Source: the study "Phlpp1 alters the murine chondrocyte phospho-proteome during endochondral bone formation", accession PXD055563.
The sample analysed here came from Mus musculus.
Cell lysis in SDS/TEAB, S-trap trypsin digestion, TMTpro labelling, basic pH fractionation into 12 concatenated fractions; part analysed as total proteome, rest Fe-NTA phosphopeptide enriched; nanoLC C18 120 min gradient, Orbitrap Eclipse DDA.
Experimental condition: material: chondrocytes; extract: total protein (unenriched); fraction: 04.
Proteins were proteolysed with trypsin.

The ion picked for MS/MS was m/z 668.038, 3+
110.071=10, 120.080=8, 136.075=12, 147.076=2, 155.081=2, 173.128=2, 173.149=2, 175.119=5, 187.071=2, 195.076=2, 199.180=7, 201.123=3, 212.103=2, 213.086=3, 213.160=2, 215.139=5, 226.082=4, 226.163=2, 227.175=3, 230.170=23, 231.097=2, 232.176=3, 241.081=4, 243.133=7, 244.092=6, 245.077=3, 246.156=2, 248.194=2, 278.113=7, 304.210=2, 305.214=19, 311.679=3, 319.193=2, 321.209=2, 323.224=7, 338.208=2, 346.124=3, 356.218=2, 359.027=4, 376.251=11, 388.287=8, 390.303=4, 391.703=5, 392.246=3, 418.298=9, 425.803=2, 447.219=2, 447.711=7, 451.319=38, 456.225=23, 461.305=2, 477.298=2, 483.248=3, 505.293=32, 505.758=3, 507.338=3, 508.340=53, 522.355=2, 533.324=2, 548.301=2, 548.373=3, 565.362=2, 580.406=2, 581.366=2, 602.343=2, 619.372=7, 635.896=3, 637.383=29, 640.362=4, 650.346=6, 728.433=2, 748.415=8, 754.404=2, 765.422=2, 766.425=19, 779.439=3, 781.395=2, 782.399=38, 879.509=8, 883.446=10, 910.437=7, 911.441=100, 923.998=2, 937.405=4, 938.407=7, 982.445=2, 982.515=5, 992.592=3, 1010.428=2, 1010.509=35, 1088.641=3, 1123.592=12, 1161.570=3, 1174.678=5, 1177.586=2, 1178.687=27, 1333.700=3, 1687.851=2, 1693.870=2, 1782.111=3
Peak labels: [(451.319, "y1+"), (226.163, "y1++"), (508.340, "y2+"), (637.383, "y3+"), (319.193, "y3++"), (766.425, "y4+"), (879.509, "y5+"), (992.592, "y6+"), (376.251, "b1+"), (505.293, "b2+"), (782.399, "b4+"), (911.441, "b5+"), (1010.509, "b6+"), (1123.592, "b7+"), (619.372, "y3-H2O+"), (748.415, "y4-H2O+"), (602.343, "y8-NH3++"), (650.346, "b3-H2O+"), (477.298, "a2+"), (640.362, "a3+"), (754.404, "a4+"), (883.446, "a5+"), (982.515, "a6+"), (187.071, "int. EG"), (199.180, "int. LL-CO"), (213.160, "int. VL"), (215.139, "int. LE-CO"), (226.082, "int. NE-H2O"), (227.175, "int. LL"), (243.133, "int. LE"), (244.092, "int. NE"), (278.113, "int. YN"), (338.208, "int. LLE-H2O"), (356.218, "int. LLE"), (136.075, "imm Y"), (305.214, "tag ion")]
Leading candidate: [TMTpro]-AEYNEVLLEEGK[TMTpro]
Confidence: high
Alternative assignments: none
Mods: a TMTpro tag on the N-terminus and a TMTpro tag on K12; Precursor neutral mass: 2001.092 Da